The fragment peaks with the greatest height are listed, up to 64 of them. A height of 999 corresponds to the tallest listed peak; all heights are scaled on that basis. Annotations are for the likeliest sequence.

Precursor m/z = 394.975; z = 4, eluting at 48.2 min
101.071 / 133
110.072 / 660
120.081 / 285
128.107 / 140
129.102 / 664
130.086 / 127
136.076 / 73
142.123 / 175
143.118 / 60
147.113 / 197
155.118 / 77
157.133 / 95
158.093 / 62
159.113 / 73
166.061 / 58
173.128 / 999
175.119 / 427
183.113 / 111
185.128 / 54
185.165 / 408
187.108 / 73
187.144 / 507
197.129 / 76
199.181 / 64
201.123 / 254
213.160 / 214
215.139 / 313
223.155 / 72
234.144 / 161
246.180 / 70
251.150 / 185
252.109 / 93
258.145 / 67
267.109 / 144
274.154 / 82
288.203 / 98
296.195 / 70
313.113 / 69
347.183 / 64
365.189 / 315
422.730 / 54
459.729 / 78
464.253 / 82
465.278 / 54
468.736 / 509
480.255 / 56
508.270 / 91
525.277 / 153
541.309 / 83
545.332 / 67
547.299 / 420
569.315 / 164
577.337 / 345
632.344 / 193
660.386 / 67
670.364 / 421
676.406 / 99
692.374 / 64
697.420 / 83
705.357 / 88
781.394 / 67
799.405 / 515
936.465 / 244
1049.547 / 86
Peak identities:
* 175.119 = y1
* 288.203 = y2
* 569.315 = y5
* 670.364 = y6
* 799.405 = y7
* 936.465 = y8
* 468.736 = y8++
* 1049.547 = y9
* 525.277 = y9++
* 632.344 = y11++
* 215.139 = b2
* 158.093 = y1-NH3
* 781.394 = y7-H2O
* 459.729 = y8-H2O++
* 197.129 = b2-H2O
* 296.195 = b3-H2O
* 187.144 = a2
* 465.278 = internal-TLLH
* 110.072 = immonium H
Putative peptide: ITVTLLHETGSHIR
Reliability: very high, 99%
PTMs: none
Formula: C69H117N21O21
Monoisotopic mass: 1575.8733 Da
Intensity explained: 39%
Protein's organism: Homo sapiens
Precursor neutral mass: 1575.871 Da
Order taken from the database: I1-T2, T4-L5, G10-H12

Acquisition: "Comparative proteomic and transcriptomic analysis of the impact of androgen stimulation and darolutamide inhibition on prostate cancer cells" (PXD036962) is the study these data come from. The sample derives from Homo sapiens. Sample conditions: strain: VCaP; material: prostate cancer cell line. The peptides come from proteins digested with trypsin. Tandem mass spectra were obtained on Q Exactive Plus by means of HCD fragmentation.